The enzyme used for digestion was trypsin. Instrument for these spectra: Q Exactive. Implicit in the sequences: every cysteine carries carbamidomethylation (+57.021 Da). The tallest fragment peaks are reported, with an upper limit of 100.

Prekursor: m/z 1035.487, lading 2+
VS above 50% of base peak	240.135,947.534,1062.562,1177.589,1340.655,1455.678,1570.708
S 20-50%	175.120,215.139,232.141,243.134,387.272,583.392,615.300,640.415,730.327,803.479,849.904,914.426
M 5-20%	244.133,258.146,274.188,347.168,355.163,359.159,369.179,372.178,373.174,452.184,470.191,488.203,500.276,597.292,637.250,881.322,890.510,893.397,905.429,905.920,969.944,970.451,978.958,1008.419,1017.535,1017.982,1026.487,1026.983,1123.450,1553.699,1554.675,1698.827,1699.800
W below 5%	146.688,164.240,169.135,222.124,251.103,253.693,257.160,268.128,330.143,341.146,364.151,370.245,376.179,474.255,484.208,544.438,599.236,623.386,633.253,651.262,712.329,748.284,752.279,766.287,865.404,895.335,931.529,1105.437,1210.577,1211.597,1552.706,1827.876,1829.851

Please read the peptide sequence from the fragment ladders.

Given a precursor m/z of 1035.487 and a charge of 2+, the neutral mass equals 2068.959 Da.

y series, C-terminal residue first, counted from water plus a proton (19.018):
y1 175.120: +156.102 = R
y2 274.188: +99.068 = V
y3 387.272: +113.084 = L/I
y5 583.392: +196.120 = a gap that fits P + V (order open)
y6 640.415: +57.023 = G
y7 803.479: +163.064 = Y
y8 890.510: +87.031 = S
y9 947.534: +57.024 = G
y10 1062.562: +115.028 = D
y11 1177.589: +115.027 = D
y12 1340.655: +163.066 = Y
y13 1455.678: +115.023 = D
y14 1570.708: +115.030 = D
Subtracting the last y ion from MH+: 499.26 = a gap, not read here

Here is the b series, read from the N-terminus and starting from a proton (1.007):
b2 243.134: +242.127 = a gap that fits E + L/I, or K + N (order open)
b3 372.178: +129.044 = E
b4 500.276: +128.098 = K
b5 615.300: +115.024 = D
b6 730.327: +115.027 = D
b7 893.397: +163.070 = Y
b8 1008.419: +115.022 = D
b9 1123.450: +115.031 = D

Partial sequence: [242.127]EKDDYDDGSYG[196.120]LVR. Leu and Ile weigh the same, so both are written L.

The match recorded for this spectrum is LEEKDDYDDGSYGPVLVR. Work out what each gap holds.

- LE: calculated 242.127, observed 242.127
- PV: calculated 196.121, observed 196.120
Its calculated mass is 2068.959 Da, and the precursor gives 2068.959.

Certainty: 0.99
Identified fragments:
mz,ion
175.120,y1
274.188,y2
387.272,y3
583.392,y5
640.415,y6
803.479,y7
890.510,y8
947.534,y9
1062.562,y10
1177.589,y11
1340.655,y12
1455.678,y13
1570.708,y14
849.904,y15^2
914.426,y16^2
978.958,y17^2
243.134,b2
372.178,b3
500.276,b4
615.300,b5
730.327,b6
893.397,b7
1008.419,b8
1123.450,b9
257.160,y2-NH3
370.245,y3-NH3
623.386,y6-NH3
1552.706,y14-H2O
905.429,y16-H2O^2
905.920,y16-NH3^2
969.944,y17-H2O^2
597.292,b5-H2O
1105.437,b9-H2O
215.139,a2
1026.487,parent-H2O^2
1026.983,parent-NH3^2
240.135,int EK-H2O
251.103,int SY
258.146,int EK
355.163,int EKD-H2O
359.159,int KDD
373.174,int EKD
488.203,int EKDD
970.451,y17-H2O^2 13C
1553.699,y14-H2O 13C